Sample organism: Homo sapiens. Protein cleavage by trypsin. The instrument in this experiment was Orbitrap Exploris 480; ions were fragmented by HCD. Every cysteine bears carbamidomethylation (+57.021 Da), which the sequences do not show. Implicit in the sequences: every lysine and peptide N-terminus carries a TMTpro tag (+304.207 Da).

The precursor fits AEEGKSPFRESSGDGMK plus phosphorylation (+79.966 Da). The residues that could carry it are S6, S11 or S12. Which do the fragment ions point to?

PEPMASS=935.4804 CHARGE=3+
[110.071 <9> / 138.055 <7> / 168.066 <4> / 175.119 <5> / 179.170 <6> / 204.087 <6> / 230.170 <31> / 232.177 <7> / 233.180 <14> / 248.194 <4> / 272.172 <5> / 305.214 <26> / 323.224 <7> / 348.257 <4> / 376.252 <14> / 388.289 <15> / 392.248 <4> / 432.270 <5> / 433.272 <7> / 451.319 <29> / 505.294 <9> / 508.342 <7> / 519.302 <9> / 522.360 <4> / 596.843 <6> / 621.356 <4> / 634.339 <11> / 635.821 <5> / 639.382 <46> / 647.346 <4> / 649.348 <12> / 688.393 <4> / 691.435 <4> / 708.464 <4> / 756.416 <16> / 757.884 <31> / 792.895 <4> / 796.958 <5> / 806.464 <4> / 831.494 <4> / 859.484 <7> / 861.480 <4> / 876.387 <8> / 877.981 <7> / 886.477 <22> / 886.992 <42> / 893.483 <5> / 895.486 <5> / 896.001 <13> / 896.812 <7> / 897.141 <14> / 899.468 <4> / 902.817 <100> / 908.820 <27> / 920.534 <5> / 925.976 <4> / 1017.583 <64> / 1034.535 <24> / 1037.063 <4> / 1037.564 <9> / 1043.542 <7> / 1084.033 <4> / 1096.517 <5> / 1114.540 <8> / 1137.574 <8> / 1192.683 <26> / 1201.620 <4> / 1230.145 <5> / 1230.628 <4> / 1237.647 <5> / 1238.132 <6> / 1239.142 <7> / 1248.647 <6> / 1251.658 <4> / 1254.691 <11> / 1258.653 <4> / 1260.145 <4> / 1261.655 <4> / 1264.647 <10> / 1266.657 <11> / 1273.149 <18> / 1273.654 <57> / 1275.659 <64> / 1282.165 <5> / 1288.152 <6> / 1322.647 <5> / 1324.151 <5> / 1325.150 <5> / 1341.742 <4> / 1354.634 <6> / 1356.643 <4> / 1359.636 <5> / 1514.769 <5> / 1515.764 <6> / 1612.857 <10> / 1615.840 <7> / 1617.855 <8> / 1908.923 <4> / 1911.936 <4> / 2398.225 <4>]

The modification resides on S6; written in full, AEEGKS[Phospho]PFRESSGDGMK. The ion evidence from y9++ at 635.821, y11++ at 757.884 and y8 at 1114.540 matches a modified S6 and not a modification on S11. Localization to S6 is in line with y9++ at 635.821, y11++ at 757.884 and y8 at 1114.540; localization to S12 is not.

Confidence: 90%
Fragment matches:
mz,ion
305.214,cleaved tag
348.257,a1
376.252,b1
451.319,y1
505.294,b2
596.843,b6-H3PO4++
634.339,b3
635.821,y9++
639.382,y3
757.884,y11++
796.958,b9-H3PO4++
861.480,b10-H3PO4++
902.817,precursor-H3PO4+++
1034.535,b14-H3PO4++
1037.063,y14-H3PO4++
1037.564,y14-H3PO4++ 13C
1096.517,y8-H2O
1114.540,y8
1192.683,b6-H3PO4
1514.769,y11
1515.764,y11 13C